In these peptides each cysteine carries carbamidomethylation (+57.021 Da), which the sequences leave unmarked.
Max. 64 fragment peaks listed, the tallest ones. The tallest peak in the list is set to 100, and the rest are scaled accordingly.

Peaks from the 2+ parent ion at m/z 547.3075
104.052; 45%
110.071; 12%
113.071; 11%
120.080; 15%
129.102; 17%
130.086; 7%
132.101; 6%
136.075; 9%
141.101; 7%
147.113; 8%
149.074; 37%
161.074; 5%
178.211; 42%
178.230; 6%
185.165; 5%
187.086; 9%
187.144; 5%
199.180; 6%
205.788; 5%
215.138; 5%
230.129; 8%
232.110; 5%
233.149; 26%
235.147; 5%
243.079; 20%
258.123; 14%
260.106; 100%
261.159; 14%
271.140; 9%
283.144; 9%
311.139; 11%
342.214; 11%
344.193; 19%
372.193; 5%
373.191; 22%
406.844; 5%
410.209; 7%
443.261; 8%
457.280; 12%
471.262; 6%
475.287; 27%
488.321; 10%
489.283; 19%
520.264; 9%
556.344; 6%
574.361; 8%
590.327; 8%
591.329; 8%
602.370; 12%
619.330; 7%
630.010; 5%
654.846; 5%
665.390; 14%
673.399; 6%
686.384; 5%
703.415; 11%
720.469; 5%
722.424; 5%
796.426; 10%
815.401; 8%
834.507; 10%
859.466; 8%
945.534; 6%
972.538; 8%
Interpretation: MQIFVK[GG]TL (prob. 99%)
Mass error: +0.3 ppm; Explained intensity: 55%; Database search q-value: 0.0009; Precursor neutral mass: 1092.600 Da
Fragment assignments: immonium M (104.052) | immonium F (120.080) | y1 (132.101) | y2-H2O (215.138) | a2 (232.110) | y2 (233.149) | b2-NH3 (243.079) | b2 (260.106) | int. IF (261.159) | int. VK[GG] (342.214) | int. K[GG]T (344.193) | b3 (373.191) | int. VK[GG]T (443.261) | y3-H2O (457.280) | y3 (475.287) | int. FVK[GG] (489.283) | b4 (520.264) | y4-H2O (556.344) | y4 (574.361) | int. FVK[GG]T (590.327) | a5 (591.329) | int. IFVK[GG] (602.370) | b5 (619.330) | y5-H2O (703.415) | y6 (834.507) | y7-NH3 (945.534)

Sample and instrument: This one is from Homo sapiens. Digestion protease: trypsin. Recorded with HCD fragmentation (instrument: Orbitrap Fusion Lumos).